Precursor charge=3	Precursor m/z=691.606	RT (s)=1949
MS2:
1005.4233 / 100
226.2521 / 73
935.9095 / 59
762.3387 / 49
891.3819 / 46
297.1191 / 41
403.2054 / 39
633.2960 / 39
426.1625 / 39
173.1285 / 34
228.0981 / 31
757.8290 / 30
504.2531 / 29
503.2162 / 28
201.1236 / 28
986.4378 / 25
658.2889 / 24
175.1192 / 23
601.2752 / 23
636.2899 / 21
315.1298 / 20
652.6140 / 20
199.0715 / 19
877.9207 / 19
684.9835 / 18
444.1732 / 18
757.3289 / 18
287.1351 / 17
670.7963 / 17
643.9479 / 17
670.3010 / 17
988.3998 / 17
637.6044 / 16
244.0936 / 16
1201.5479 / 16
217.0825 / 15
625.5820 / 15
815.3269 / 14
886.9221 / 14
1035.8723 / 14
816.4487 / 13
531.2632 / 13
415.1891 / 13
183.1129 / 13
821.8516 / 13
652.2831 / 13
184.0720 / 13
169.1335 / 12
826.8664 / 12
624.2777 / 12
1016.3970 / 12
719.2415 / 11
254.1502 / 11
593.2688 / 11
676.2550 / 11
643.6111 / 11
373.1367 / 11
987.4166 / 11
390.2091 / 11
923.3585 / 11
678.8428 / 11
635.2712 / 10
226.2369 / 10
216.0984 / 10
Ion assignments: y_1 +R at 175.1192, y_3 +SQ at 390.2091, y_4 +N at 504.2531, y_5 +E at 633.2960, y_6 +E at 762.3387, y_7 +E at 891.3819, y_8 +N at 1005.4233, y_8²⁺ at 503.2162, y_10 +PV at 1201.5479, y_10²⁺ at 601.2752, y_14²⁺ at 815.3269, y_16²⁺ +SE at 923.3585, b_2 +[+42.0106]-AN at 228.0981, b_3 +S at 315.1298, b_4 +E at 444.1732, y_8-H2O at 987.4166, y_8-NH3 at 988.3998, b_3-H2O at 297.1191, b_4-H2O at 426.1625, a_3 at 287.1351, int SE-H2O at 199.0715, int SQ at 216.0984, int SE at 217.0825, int NE at 244.0936, int NEE at 373.1367
Sequence: [+42.0106]-ANSESSSS[+79.9663]PVNEEENSQR
Reliability: favoured, 70%
Close rivals: [+42.0106]-ANSESSS[+79.9663]SPVNEEENSQR - outside chance, 15%; [+42.0106]-ANSESS[+79.9663]SSPVNEEENSQR - outside chance, 10%
The fragments leave the site open.
Neutral mass: 2071.796 Da

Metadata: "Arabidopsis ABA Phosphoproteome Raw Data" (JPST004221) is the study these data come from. The biological material was derived from Arabidopsis thaliana. Experimental condition: strain: Col-0; genotype: wild type; material: shoot; treatment: abscisic acid (ABA); dose: 50 µM; time: 90 min; extract: phosphopeptide enrichment (HAMMOC). The proteins had been digested by trypsin. MS/MS on Q Exactive, fragmentation by HCD.